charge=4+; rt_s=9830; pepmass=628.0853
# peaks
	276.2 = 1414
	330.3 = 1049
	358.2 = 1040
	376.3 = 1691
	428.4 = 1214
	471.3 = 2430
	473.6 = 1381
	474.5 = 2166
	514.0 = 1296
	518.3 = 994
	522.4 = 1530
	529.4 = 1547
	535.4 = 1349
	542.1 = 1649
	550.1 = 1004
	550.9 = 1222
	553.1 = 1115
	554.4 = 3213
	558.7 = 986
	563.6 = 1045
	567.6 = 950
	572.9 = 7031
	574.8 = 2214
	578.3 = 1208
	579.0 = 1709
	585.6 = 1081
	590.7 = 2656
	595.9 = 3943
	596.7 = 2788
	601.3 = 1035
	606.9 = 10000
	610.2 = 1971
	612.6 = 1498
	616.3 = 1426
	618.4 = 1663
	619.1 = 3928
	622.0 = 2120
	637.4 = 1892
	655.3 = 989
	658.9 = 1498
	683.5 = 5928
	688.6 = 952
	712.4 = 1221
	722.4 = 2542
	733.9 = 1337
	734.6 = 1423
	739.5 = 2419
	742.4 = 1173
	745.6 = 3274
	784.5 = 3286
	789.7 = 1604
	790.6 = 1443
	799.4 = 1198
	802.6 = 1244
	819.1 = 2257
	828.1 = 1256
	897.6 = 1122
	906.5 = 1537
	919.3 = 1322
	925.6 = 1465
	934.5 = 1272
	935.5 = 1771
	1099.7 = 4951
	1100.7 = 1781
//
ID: [+229.1629]-TLYDIAHTPGVAADLSHIETR
Conf.: high, 99%
PTMs: a TMT 6/10/11-plex tag on the N-terminus
Precursor error: -2.2 ppm
Intensity explained: 26%
Bond coverage: 9 of 20
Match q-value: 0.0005
Neutral mass: 2508.312 Da
Peptide ends: one end was not made by the enzyme
Interpreted peaks:
| m/z | ion |
|---|---|
| 572.9 | b8++ |
| 683.5 | y13++ |
| 745.6 | b19+++ |
| 722.4 | b4 |
| 637.4 | y5-H2O |
| 906.5 | b6 |
| 522.4 | b7++ |
| 276.2 | y2 |
| 733.9 | y14++ |
| 828.1 | b14++ |
| 802.6 | y15++ |
| 428.4 | y7++ |
| 742.4 | y6 |
| 518.3 | y4 |
| 655.3 | y5 |

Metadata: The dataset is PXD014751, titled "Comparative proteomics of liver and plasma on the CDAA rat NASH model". Sample: Rattus norvegicus. The sample: strain: Han Wistar (RjHan:WI); time: 12 weeks on diet; diet: CDAA and CSAA animals mixed in one TMT plex. Protein digestion was performed with trypsin. MS/MS on Orbitrap Fusion Lumos, fragmentation by CID. Expect fragment mass errors of up to 0.5 m/z.